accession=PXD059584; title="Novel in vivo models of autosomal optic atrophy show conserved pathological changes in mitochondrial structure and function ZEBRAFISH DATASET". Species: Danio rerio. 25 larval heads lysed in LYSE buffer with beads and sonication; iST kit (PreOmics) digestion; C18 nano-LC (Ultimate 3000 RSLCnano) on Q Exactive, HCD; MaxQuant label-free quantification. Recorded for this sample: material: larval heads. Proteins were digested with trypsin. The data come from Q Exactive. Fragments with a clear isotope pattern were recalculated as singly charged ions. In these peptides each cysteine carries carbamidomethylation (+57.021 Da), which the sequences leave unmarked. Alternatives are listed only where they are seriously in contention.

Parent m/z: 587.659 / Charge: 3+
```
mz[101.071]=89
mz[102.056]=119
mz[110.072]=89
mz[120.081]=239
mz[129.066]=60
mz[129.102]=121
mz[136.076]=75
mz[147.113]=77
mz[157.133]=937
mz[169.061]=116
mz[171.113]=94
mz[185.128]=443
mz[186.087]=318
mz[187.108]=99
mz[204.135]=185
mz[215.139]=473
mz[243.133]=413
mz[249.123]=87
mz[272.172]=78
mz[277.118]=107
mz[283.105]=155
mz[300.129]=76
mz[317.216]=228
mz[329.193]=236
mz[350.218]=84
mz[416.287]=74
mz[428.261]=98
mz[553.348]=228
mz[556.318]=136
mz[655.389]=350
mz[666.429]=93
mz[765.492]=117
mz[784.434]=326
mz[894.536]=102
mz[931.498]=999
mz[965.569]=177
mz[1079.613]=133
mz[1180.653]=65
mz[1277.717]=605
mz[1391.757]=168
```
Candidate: ALGQNPTNAEVLHVLGK
Confidence: very high, 99%
Molecular formula: C77H129N23O24
Monoisotopic mass: 1759.9581 Da
Share of listed intensity explained: 54%
Protein match: Atrial myosin light chain (myl13, Q7ZUB0)
Organism: Danio rerio
Precursor neutral mass: 1759.955 Da
Residues whose order the peaks leave open: A1-L2, G3-Q4
Ions assigned: 101.071: Q immonium | 102.056: E immonium | 110.072: H immonium | 129.102: y1-H2O | 147.113: y1 | 157.133: a2 | 171.113: internal LG | 185.128: b2 | 186.087: internal GQ | 187.108: y2-NH3 | 204.135: y2 | 300.129: internal GQN | 317.216: y3 | 350.218: internal VLH | 416.287: y4 | 553.348: y5 | 666.429: y6 | 765.492: y7 | 894.536: y8 | 965.569: y9 | 1079.613: y10 | 1180.653: y11 | 1277.717: y12 | 1391.757: y13